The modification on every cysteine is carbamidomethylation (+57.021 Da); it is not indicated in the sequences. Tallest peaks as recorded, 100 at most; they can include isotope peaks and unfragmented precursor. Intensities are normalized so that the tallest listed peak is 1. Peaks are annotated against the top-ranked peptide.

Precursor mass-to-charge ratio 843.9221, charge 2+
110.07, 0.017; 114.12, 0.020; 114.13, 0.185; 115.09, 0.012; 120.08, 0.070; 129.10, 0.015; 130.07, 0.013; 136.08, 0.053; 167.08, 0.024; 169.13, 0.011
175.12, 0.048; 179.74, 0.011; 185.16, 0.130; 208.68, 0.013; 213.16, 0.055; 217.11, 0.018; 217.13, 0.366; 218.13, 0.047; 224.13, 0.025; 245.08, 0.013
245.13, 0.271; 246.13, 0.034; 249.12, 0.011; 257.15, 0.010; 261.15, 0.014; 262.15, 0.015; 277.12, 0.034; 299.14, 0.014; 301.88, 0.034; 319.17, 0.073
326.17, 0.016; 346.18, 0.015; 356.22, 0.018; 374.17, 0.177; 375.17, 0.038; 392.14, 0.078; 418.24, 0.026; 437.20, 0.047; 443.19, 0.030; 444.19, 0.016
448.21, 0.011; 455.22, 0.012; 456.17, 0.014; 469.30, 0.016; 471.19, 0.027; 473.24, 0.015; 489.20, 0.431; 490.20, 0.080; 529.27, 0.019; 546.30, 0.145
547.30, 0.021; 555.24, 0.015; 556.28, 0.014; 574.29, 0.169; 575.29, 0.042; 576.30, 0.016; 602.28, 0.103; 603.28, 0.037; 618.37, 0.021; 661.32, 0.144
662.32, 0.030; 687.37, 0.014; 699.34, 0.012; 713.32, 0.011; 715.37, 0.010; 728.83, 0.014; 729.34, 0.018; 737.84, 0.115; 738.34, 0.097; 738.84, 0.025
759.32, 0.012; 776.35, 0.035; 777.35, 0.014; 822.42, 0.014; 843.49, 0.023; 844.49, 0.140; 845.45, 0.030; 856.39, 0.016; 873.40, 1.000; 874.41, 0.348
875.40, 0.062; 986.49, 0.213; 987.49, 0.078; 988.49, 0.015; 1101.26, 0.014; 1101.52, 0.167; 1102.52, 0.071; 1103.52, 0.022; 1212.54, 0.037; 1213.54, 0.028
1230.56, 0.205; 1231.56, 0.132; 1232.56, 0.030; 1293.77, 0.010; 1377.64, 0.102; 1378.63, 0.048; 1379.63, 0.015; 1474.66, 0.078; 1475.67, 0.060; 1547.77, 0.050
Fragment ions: 175.12 y1 +R, 262.15 y2 +S, 319.17 y3 +G, 418.24 y4 +V, 546.30 y5 +Q, 661.32 y6 +D, 776.35 y7 +D, 873.40 y8 +P, 437.20 y8++, 986.49 y9 +L, 1101.52 y10 +D, 1230.56 y11 +E, 1377.64 y12 +F, 1474.66 y13 +P, 737.84 y13++, 213.16 b2 +LV, 529.27 y5-NH3, 759.32 y7-NH3, 1212.54 y11-H2O, 728.83 y13-H2O++, 729.34 y13-NH3++, 185.16 a2, 217.13 internal PF-CO, 245.08 internal ED, 245.13 internal PF, 249.12 internal FE-CO, 277.12 internal FE, 326.17 internal DLP, 374.17 internal PFE, 392.14 internal FED, 473.24 internal VPFE, 489.20 internal PFED, 555.24 internal PDDQV, 602.28 internal PFEDL, 120.08 imm F, 218.13 internal PF-CO M+1, 246.13 internal PF M+1, 375.17 internal PFE M+1, 490.20 internal PFED M+1, 547.30 y5 M+1, 603.28 internal PFEDL M+1, 662.32 y6 M+1, 738.34 y13++ M+1, 738.84 y13++ M+2, 777.35 y7 M+1, 874.41 y8 M+1, 875.40 y8 M+2, 987.49 y9 M+1, 988.49 y9 M+2, 1102.52 y10 M+1, 1213.54 y11-H2O M+1, 1231.56 y11 M+1, 1232.56 y11 M+2, 1378.63 y12 M+1, 1379.63 y12 M+2, 1475.67 y13 M+1
Suggested sequence: LVPFEDLPDDQVGSR (confidence 0.99)
Mods: none
Chemical formula: C74H115N19O26
Theoretical neutral mass: 1685.8261 Da
Explained intensity: 81%
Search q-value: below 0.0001
Precursor neutral mass: 1685.830 Da
Residues the ladder does not order: L1-V2

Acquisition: The digesting enzyme was trypsin. Fragmentation was carried out by HCD, with Q Exactive as the instrument.